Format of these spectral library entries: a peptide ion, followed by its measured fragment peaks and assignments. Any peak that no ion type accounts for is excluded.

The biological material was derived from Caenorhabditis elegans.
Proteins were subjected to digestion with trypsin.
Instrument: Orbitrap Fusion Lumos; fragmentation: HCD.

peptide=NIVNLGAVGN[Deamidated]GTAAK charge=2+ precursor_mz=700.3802
[
- 846.424=100 y10
- 200.138=87 a2
- 228.133=61 b2
- 619.301=54 y7
- 1073.542=44 y12
- 447.253=38 y5
- 1172.608=35 y13
- 959.505=32 y11
- 718.366=32 y8
- 327.202=27 b3
- 562.280=20 y6
- 789.412=18 y9
- 441.243=16 b4
- 554.329=13 b5
- 1056.524=11 y12-NH3
- 1155.595=10 y13-NH3
- 356.191=10 int(NLGA)
]
Est. probability: 99%

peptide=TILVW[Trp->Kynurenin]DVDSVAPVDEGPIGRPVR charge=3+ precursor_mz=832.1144
[
- 1034.527=100 y19++
- 1084.563=94 y20++ M+1
- 215.139=90 b2
- 774.930=80 y15++
- 187.144=76 a2
- 939.492=69 y18++
- 1141.107=69 y21++ M+1
- 881.978=62 y17++
- 328.224=59 b3
- 1084.061=53 y20++
- 1026.018=46 y19-NH3++
- 490.788=45 y9++
- 980.565=37 y9
- 1140.606=36 y21++
- 681.881=29 y13++
- 646.362=28 y12++
- 1274.685=16 y12-NH3
- 731.414=14 y14++
- 851.520=14 y8
- 185.165=12 int(LV-CO)
- 213.160=11 int(LV)
- 175.119=9 y1
- 1291.724=8 y12
- 371.241=8 y3
- 963.544=8 y9-NH3
- 306.110=7 int(W[Trp->Kynurenin]D)
- 427.293=6 b4
]
Est. probability: 90%